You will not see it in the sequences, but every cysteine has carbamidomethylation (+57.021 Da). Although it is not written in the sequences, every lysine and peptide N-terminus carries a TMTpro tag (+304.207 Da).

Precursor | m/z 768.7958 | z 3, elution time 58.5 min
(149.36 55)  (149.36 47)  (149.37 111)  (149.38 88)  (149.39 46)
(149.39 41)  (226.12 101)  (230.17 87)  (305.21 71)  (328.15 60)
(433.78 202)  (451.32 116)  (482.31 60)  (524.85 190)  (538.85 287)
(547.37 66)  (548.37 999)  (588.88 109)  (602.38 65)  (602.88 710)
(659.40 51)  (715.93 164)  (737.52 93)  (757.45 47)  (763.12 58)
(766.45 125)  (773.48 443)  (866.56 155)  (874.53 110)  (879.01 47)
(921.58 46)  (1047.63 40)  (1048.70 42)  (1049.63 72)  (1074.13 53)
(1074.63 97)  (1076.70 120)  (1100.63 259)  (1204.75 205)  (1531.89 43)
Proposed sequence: KEPIQPETPQPK (confidence 99%)
Chemical formula: C86[13C]21H177N19[15N]6O29
Theoretical neutral mass: 2303.3671 Da
Error: -0.6 ppm
Explained intensity: 79%
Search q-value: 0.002
Measured neutral mass: 2303.366 Da
Order taken from the database: P6-E7, P9-Q10
Peak identities: 451.32 is y1, 548.37 is y2, 773.48 is y4, 874.53 is y5, 1100.63 is y7, 737.52 is b1, 866.56 is b2, 433.78 is b2(2+), 482.31 is b3(2+), 1076.70 is b4, 538.85 is b4(2+), 1204.75 is b5, 602.88 is b5(2+), 715.93 is b7(2+), 1531.89 is b8, 766.45 is b8(2+), 879.01 is b10(2+), 659.40 is y3-17, 757.45 is b8-18(2+), 1048.70 is a4, 763.12 is prec-17(3+), 226.12 is internal QP, 328.15 is internal PET, 305.21 is intact tag

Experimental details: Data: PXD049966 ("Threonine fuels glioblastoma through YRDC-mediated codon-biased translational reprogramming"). Sampled organism(s): Homo sapiens. The enzyme used for digestion was trypsin. Tandem mass spectra were obtained on Orbitrap Fusion Lumos by means of HCD fragmentation.